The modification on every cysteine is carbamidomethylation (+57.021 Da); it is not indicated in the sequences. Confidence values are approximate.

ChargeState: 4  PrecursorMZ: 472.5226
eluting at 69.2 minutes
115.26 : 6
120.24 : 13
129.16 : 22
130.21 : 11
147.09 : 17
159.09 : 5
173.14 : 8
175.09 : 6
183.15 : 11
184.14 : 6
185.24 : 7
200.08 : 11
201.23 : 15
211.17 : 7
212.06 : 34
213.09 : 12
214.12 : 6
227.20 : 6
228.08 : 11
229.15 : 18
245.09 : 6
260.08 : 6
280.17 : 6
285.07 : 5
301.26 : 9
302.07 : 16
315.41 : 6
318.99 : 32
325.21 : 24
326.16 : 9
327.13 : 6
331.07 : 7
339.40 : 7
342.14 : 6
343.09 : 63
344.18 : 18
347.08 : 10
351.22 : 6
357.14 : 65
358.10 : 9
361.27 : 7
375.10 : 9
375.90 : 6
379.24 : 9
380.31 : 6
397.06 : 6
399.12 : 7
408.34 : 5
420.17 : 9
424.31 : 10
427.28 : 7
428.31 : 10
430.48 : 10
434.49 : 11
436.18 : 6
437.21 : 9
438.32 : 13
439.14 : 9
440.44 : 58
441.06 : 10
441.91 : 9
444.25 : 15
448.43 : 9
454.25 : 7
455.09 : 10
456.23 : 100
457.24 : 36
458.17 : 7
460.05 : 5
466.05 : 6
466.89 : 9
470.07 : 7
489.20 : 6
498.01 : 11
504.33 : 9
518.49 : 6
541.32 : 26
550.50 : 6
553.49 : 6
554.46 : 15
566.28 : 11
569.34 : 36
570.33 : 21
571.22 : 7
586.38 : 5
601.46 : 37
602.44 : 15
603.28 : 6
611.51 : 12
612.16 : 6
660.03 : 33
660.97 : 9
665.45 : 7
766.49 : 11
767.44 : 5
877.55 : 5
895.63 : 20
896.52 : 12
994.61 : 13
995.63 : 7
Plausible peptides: {"RADLIPNLVETVKGYAK": 0.99}
Mods: none; Elemental formula: C85H143N23O25; Monoisotopic mass: 1886.0625 Da; Precursor error: -0.7 ppm; Backbone bonds with an ion: 12 of 16; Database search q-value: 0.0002; Neutral mass: 1886.061 Da
Fragment assignments:
  456.23 b4
  343.09 b3
  440.44 y12^3+
  569.34 b5
  457.24 b4 M+1
  660.03 y12^2+
  541.32 a5
  129.16 a1 or y1-H2O
  147.09 y1
  554.46 y10^2+
  994.61 y9
  611.51 y11^2+
  228.08 b2
  200.08 y2-H2O or a2
  498.01 y9^2+
  566.28 y5
  766.49 y7
  448.43 y8^2+
  420.17 y4-H2O
  995.63 y9 M+1
  665.45 y6
  767.44 y7 M+1

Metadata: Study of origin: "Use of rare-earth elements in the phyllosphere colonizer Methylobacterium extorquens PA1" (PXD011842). The material is from Methylorubrum extorquens PA1. Cleaved with trypsin. The spectra come from Orbitrap Fusion, and fragmentation was by HCD. MS2 resolution: low (0.5 m/z tolerance).